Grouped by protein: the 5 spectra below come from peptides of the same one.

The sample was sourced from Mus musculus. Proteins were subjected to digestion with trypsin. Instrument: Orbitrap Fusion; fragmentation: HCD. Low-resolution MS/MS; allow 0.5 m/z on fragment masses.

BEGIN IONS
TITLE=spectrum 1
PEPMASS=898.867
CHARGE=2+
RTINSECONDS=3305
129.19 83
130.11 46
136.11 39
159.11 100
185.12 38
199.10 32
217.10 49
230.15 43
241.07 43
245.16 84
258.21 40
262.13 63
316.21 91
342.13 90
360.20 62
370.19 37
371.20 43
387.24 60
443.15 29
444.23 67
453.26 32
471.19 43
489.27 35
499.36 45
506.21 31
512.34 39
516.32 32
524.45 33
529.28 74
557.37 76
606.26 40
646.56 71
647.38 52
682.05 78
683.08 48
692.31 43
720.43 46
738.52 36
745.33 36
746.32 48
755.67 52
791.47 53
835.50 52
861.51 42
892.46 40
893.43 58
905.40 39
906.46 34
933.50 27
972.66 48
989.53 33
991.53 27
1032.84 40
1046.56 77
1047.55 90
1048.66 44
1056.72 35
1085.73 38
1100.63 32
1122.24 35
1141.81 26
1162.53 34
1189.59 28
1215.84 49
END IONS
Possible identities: {"WEAGIYANQEEEDNE": 0.99}
Identified fragments: 262.13: y2, 506.21: y4, 892.46: y7, 316.21: b2, 387.24: b3, 444.23: b4, 557.37: b5, 720.43: b6, 791.47: b7, 905.40: b8, 1162.53: b10, 136.11: immonium Y

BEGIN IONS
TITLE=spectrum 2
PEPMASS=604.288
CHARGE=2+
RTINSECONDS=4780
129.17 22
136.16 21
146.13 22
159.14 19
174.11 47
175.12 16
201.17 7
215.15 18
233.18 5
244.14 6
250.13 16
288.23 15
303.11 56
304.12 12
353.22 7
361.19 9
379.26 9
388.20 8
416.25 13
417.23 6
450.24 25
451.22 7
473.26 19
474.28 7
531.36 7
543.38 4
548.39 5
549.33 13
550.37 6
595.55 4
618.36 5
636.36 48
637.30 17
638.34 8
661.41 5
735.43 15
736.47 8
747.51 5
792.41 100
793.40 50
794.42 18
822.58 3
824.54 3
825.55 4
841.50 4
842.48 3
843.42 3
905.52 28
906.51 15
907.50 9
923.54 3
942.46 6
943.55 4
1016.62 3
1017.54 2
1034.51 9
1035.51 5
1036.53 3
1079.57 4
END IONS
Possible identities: {"[Acetyl]-MEIGVSVAECK": 0.99}
Identified fragments: 250.13: y2, 379.26: y3, 450.24: y4, 549.33: y5, 636.36: y6, 735.43: y7, 792.41: y8, 905.52: y9, 1034.51: y10, 174.11: b1, 303.11: b2, 416.25: b3, 473.26: b4, 129.17: y1-H2O, 233.18: y2-NH3, 361.19: y3-H2O, 531.36: y5-H2O, 618.36: y6-H2O, 1016.62: y10-H2O, 146.13: a1, 388.20: a3, 451.22: y4 13C, 474.28: b4 13C, 550.37: y5 13C, 637.30: y6 13C, 736.47: y7 13C, 793.40: y8 13C, 906.51: y9 13C, 1035.51: y10 13C

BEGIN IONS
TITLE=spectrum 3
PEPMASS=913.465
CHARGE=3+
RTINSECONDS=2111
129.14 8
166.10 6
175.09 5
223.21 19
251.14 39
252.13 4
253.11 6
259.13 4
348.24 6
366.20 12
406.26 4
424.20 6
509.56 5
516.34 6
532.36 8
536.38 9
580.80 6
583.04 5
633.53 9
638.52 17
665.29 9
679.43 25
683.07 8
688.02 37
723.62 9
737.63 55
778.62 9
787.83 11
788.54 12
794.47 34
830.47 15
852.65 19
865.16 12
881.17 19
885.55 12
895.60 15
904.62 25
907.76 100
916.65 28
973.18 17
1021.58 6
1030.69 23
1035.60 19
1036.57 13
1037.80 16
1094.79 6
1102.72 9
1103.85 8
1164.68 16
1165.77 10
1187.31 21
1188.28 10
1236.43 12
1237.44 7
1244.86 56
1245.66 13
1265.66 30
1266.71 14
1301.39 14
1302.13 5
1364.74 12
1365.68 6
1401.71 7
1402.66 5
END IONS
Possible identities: {"HLDGIEHTKEDVVTEQIDFSAARK": 0.99}
Identified fragments: 532.36: y5, 679.43: y6, 794.47: y7, 1035.60: y9, 1164.68: y10, 583.04: y10^2, 1265.66: y11, 633.53: y11^2, 1364.74: y12, 683.07: y12^2, 1037.80: y18^2, 1187.31: y21^2, 1244.86: y22^2, 830.47: y22^3, 1301.39: y23^2, 251.14: b2, 366.20: b3, 536.38: b5, 665.29: b6, 516.34: b9^2, 580.80: b10^2, 638.52: b11^2, 688.02: b12^2, 737.63: b13^2, 787.83: b14^2, 852.65: b15^2, 916.65: b16^2, 973.18: b17^2, 1030.69: b18^2, 865.16: b23^3, 129.14: y1-H2O, 723.62: y13-H2O^2, 348.24: b3-H2O, 406.26: b4-NH3, 885.55: b8-H2O, 1021.58: b18-H2O^2, 223.21: a2 or y4^2, 907.76: p-H2O^3, 1036.57: y9 13C, 1165.77: y10 13C, 1266.71: y11 13C, 1365.68: y12 13C

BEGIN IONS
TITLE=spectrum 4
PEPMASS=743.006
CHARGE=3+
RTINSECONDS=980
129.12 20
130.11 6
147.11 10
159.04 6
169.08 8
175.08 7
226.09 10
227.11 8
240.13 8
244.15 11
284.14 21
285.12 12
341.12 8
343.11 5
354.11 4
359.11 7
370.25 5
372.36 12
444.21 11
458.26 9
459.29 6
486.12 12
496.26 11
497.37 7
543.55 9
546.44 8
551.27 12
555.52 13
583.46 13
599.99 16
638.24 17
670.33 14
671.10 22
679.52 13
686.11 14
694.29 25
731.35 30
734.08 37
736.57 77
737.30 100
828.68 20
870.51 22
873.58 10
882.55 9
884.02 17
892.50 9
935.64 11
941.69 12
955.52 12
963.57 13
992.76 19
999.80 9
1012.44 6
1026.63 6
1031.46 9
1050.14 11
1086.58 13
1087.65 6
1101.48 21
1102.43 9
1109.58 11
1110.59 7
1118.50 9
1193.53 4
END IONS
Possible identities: {"QDNCGDSRLEPAASSLSPDHK": 0.99}
Identified fragments: 147.11: y1, 284.14: y2, 496.26: y4, 583.46: y5, 870.51: y8, 941.69: y9, 1012.44: y10, 1109.58: y11, 555.52: y11^2, 884.02: y17^2, 935.64: y18^2, 992.76: y19^2, 1050.14: y20^2, 244.15: b2, 1118.50: b10, 129.12: y1-H2O, 226.09: b2-H2O, 341.12: b3-NH3, 444.21: b4-NH3, 963.57: b19-H2O^2, 679.52: b13^2 or y6-NH3, 737.30: p-H2O^3, 1110.59: y11 13C

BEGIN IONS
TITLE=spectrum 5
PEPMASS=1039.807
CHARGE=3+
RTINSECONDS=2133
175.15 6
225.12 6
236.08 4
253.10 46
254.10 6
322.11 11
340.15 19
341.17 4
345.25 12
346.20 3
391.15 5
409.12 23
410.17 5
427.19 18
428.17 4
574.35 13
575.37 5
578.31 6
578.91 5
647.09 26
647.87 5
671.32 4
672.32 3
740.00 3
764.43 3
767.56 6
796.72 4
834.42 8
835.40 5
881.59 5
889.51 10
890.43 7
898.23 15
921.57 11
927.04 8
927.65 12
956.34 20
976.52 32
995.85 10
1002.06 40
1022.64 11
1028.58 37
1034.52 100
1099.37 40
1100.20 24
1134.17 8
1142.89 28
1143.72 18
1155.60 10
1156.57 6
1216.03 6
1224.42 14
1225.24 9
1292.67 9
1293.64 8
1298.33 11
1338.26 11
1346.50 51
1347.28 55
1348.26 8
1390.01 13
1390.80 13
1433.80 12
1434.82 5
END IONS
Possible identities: {"DHSSPFYSPSHNGLLADHHESLDNDVAR": 0.99}
Identified fragments: 175.15: y1, 345.25: y3, 574.35: y5, 889.51: y8, 1155.60: y10, 578.31: y10^2, 1292.67: y11, 647.09: y11^2, 740.00: y13^2, 881.59: y16^2, 1099.37: y20^2, 1142.89: y21^2, 1346.50: y24^2, 1390.01: y25^2, 253.10: b2, 340.15: b3, 427.19: b4, 834.42: b7, 322.11: b3-H2O, 409.12: b4-H2O, 225.12: a2, 410.17: b4-H2O 13C, 428.17: b4 13C, 575.37: y5 13C, 835.40: b7 13C, 890.43: y8 13C, 1156.57: y10 13C, 1293.64: y11 13C

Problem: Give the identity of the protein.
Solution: PALM2-AKAP2 fusion protein (Pakap, O54931).

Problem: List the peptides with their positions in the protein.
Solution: QDNCGDSRLEPAASSLSPDHK (175-195), MEIGVSVAECK (197-207), DHSSPFYSPSHNGLLADHHESLDNDVAR (220-247), HLDGIEHTKEDVVTEQIDFSAARK (522-545), WEAGIYANQEEEDNE (1075-1089).

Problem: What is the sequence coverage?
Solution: 9% coverage, from 99 of 1089 residues.